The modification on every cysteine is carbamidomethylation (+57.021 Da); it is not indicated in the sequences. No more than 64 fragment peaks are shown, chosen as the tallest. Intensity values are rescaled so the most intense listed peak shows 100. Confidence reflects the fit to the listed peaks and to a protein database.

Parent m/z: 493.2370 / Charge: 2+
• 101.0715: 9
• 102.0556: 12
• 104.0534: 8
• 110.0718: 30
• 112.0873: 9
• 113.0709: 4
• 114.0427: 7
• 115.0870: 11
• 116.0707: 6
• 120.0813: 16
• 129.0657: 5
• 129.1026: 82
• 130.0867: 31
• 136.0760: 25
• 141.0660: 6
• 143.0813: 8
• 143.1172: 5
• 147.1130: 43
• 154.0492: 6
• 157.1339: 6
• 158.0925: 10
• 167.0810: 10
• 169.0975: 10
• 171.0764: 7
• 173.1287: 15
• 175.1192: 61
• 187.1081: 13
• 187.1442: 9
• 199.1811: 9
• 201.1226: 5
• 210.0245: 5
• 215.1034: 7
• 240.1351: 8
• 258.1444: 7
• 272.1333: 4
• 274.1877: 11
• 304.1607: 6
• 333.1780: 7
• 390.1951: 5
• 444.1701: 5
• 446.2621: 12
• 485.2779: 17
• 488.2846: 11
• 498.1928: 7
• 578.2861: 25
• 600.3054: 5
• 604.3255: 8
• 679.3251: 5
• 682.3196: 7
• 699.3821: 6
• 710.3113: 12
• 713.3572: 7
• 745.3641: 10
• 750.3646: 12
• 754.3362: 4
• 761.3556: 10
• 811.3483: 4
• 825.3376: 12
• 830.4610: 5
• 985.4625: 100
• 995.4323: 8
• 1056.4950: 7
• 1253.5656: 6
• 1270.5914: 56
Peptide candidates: {"(pyro)-QRDDALER": 0.85}
Modifications: cyclisation to pyroglutamate on the N-terminus | Precursor error: -3.1 ppm | Share of listed intensity explained: 26% | Bonds covered: 3 of 7 | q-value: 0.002 | Source protein: Kinesin-like protein (Tb08.26A17.630, Q57XC6) | Position in protein: 598-605 | Stretches of unproven order: Q1-D4, A5-L6
Peak assignments: 985.4625 prec | 175.1192 y(1) | 102.0556 imm E | 488.2846 y(4) | 158.0925 y(1)-17 | 112.0873 imm R-17 | 101.0715 imm Q | 682.3196 b(6) | 498.1928 b(4) | 304.1607 y(2) | 811.3483 b(7)

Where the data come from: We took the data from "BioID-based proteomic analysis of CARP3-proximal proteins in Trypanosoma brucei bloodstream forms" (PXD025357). Species sampled: Trypanosoma brucei. Sample conditions: material: cells; time: bloodstream form. Cleaved with trypsin. Note that the instrument was Q Exactive. The peak lists were processed by MaxQuant, which moves fragments of known charge to their 1+ m/z.